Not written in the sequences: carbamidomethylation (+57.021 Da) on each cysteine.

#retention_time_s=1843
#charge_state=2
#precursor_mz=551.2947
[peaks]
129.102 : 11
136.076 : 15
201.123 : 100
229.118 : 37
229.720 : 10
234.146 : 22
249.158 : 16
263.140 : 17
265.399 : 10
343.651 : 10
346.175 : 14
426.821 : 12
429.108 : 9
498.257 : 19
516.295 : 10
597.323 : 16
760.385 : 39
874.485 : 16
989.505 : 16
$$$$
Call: DLIYVTYSK
Estimated confidence: 99%
Molecular formula: C52H80N10O16; Precursor error: -0.5 ppm; Cleavages seen: 5 of 8; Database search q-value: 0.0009; Measured neutral mass: 1100.575 Da
Identified fragments: 234.146 is y2; 498.257 is y4; 597.323 is y5; 760.385 is y6; 229.118 is b2; 129.102 is y1-18; 201.123 is a2; 263.140 is int YV; 136.076 is immonium Y

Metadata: Conditions of this sample: organism: Plasmodium falciparum. Proteins were subjected to digestion with trypsin. The fragments were produced by HCD.